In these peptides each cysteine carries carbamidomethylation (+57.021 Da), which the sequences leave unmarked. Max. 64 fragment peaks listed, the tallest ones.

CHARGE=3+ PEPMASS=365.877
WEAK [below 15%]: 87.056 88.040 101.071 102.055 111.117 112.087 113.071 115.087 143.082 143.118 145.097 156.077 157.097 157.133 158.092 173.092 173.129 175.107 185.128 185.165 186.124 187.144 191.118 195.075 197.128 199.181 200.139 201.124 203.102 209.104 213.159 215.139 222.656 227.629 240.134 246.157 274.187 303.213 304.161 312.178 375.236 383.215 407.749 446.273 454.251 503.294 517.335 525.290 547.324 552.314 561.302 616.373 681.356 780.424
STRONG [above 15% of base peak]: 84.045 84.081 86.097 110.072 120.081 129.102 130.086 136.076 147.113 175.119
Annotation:
m/z 175.119: y1+
m/z 274.187: y2+
m/z 375.236: y3+
m/z 446.273: y4+
m/z 547.324: y5+
m/z 200.139: b2+
m/z 158.092: y1-NH3+
m/z 84.081: immonium K-NH3
m/z 112.087: immonium R-NH3
m/z 120.081: immonium F
Possible sequences:
- AKTTFTATVR (0.98)
Mods: none; Chemical formula: C48H82N14O15; Monoisotopic mass: 1094.6084 Da; Cleavages seen: 6 of 9; Residues whose order the peaks leave open: A1-K2, T3-F5

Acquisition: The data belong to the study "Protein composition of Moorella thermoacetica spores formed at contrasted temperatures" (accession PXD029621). This sample is of Moorella thermoacetica ATCC 39073 origin. Spores lysed by bead beating, proteins given a short SDS-PAGE migration and in-gel trypsin digestion; nanoLC C18 75-min gradient on a Q Exactive Plus, data-dependent HCD, label-free spectral counting. Recorded for this sample: strain: ATCC 39073; material: spores; treatment: sporulation at 55 °C; medium: meat liver agar; extract: total spore protein extract. The proteins were cleaved with trypsin. Fragmentation was carried out by HCD, with Exactive Plus as the instrument.